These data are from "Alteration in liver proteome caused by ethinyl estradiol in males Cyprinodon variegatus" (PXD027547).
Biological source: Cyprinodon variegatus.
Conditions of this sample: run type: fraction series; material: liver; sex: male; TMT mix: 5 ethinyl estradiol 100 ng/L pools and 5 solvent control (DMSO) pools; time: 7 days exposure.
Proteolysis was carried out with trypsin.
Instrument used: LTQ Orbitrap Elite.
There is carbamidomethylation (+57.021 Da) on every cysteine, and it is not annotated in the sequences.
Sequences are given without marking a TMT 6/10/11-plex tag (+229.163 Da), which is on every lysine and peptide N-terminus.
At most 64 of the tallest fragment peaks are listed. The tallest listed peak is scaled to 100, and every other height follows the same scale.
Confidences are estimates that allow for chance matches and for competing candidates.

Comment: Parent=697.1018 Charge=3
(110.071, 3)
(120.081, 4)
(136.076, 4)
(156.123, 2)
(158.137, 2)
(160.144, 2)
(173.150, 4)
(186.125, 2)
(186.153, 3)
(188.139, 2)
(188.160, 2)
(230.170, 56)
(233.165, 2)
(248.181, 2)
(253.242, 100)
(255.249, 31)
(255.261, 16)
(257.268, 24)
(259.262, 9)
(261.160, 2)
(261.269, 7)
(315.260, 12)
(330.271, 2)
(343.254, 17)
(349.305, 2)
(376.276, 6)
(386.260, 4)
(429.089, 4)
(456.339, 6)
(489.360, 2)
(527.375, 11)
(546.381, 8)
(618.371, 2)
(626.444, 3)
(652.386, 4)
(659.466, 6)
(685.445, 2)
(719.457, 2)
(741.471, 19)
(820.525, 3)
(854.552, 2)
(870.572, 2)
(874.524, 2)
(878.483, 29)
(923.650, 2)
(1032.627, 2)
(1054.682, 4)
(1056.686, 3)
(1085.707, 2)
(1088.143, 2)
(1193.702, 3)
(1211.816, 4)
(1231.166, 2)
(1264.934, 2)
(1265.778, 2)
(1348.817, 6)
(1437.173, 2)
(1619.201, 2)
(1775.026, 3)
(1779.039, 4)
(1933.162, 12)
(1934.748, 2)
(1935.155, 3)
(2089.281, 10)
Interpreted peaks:
mz,ion
652.39,y3
878.48,y5
618.37,y6²⁺
1348.82,y7
343.25,b1
456.34,b2
527.38,b3
626.44,b4
741.47,b5
854.55,b6
1211.82,b7
719.46,b9²⁺
315.26,a1
2089.28,precursor
685.45,int VDIK
120.08,F immonium
230.17,whole tag
Best match: IIAVDIKPEKFE, 0.99
Theoretical neutral mass: 2088.2803 Da; Precursor mass error: +1.6 ppm; Measured neutral mass: 2088.284 Da; Specificity: one end was not made by the enzyme; Order not shown by the fragments: P8-E9, K10-E12